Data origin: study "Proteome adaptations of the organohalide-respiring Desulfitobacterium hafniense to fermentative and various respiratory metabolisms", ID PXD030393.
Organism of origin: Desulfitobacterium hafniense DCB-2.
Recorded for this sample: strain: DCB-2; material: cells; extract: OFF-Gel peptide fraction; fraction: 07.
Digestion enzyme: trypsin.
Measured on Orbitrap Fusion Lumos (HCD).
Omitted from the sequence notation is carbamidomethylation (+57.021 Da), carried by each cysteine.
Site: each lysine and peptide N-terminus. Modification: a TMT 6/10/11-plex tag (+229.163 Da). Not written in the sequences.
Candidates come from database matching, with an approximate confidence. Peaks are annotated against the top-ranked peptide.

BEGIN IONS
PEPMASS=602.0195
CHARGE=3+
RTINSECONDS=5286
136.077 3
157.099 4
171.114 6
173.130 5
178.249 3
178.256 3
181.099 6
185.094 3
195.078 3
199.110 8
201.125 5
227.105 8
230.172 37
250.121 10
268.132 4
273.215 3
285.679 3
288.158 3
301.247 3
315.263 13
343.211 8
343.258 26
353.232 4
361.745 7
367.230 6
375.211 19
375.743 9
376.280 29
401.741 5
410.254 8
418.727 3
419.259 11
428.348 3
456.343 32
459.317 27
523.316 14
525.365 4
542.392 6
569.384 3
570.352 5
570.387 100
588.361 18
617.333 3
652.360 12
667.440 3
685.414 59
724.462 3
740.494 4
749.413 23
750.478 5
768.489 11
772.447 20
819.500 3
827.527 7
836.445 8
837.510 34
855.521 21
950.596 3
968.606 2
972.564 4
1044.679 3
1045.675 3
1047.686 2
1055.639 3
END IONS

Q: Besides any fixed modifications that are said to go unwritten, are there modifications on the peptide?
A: Yes, namely oxidation on M11.

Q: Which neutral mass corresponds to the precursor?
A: Take the m/z, subtract 1.00728, multiply what remains by 3, and you get 1803.037 Da.

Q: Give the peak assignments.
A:
m/z 570.387: b3
m/z 685.414: y4-CH4SO
m/z 230.172: tag ion
m/z 837.510: b6-H2O
m/z 456.343: b2
m/z 376.280: y1
m/z 459.317: y2-CH4SO
m/z 343.258: b1
m/z 749.413: y4
m/z 855.521: b6
m/z 772.447: y5-CH4SO
m/z 375.211: y4^2
m/z 588.361: y3-CH4SO
m/z 523.316: y2
m/z 315.263: a1
m/z 652.360: y3
m/z 768.489: b5
m/z 199.110: internal-PT
m/z 227.105: internal-PE
m/z 836.445: y5
m/z 343.211: y4-CH4SO^2
m/z 827.527: a6
m/z 171.114: internal-PT-CO
m/z 542.392: a3
m/z 181.099: internal-PT-H2O
m/z 173.130: internal-SI-CO
m/z 201.125: internal-SI
m/z 750.478: b5-H2O
m/z 157.099: internal-SP-CO
m/z 972.564: y7-CH4SO
m/z 740.494: a5
m/z 288.158: internal-SIS
m/z 1055.639: b8
m/z 185.094: internal-SP
m/z 418.727: y5^2
m/z 667.440: b4
m/z 428.348: a2
m/z 950.596: b7-H2O
m/z 968.606: b7

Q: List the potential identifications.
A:
#1 IINPTSISPEM[Oxidation]K (0.99)

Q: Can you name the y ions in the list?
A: y1, y2, y3, y4 and y5.

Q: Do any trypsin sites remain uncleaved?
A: Missed cleavages: none.